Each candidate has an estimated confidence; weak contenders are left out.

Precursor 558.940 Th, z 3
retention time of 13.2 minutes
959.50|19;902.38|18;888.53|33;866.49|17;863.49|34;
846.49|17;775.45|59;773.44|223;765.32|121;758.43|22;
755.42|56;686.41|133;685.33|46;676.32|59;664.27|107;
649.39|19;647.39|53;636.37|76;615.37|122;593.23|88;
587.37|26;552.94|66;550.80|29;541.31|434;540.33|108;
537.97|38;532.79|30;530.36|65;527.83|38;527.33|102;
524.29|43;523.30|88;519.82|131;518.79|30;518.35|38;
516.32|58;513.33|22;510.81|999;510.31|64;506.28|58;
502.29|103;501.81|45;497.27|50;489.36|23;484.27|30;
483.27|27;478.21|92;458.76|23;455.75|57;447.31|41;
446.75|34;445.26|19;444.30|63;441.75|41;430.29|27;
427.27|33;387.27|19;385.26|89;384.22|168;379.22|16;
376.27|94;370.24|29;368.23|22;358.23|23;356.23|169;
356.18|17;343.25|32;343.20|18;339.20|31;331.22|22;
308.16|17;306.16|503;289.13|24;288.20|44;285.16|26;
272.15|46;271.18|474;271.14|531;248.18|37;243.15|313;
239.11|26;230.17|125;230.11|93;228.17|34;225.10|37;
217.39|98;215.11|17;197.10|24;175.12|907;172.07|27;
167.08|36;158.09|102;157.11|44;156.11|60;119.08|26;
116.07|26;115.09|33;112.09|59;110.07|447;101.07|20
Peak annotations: 101.07: immonium Q; 110.07: immonium H; 112.09: immonium R-NH3; 157.11: y1-H2O+; 158.09: y1-NH3+; 175.12: y1+; 230.17: intact tag; 289.13: y2-NH3+; 306.16: y2+; 358.23: b1+; 445.26: b2+; 446.75: b7-H2O++; 455.75: b7++; 478.21: y4+; 484.27: b3-H2O+; 497.27: b8-H2O++; 502.29: b3+; 506.28: b8++; 532.79: b9-H2O++; 552.94: precursor-H2O+++; 587.37: a4+; 593.23: y5+; 615.37: b4+; 664.27: y6+; 676.32: b12-H2O++; 685.33: b12++; 686.41: b5+; 755.42: b6-H2O+; 765.32: y7+; 773.44: b6+; 902.38: y8+
Assignment: (tmt)-QSGLASHTAN(deam)GDMR (0.98)
Modified residues: a TMT 6/10/11-plex tag on the N-terminus and deamidation on N10
Backbone bonds with an ion: 12 of 13
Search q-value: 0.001
Protein's organism: Rattus norvegicus
Stretches of unproven order: G11-D12

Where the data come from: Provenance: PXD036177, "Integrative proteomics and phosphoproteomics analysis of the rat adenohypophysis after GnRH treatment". Organism: Rattus norvegicus. Adenohypophysis lysed in 8 M urea, reduced, alkylated, trypsin digested, TMT labelled, high-pH reverse-phase fractionated, IMAC phosphopeptide enrichment; EASY-nLC 1200 nanoLC coupled to Q Exactive HF-X, DDA, MaxQuant. The sample: material: adenohypophysis; multiplexed conditions: negative control and GnRH (gonadorelin) treated. The protease here was trypsin. MS/MS fragmentation: HCD.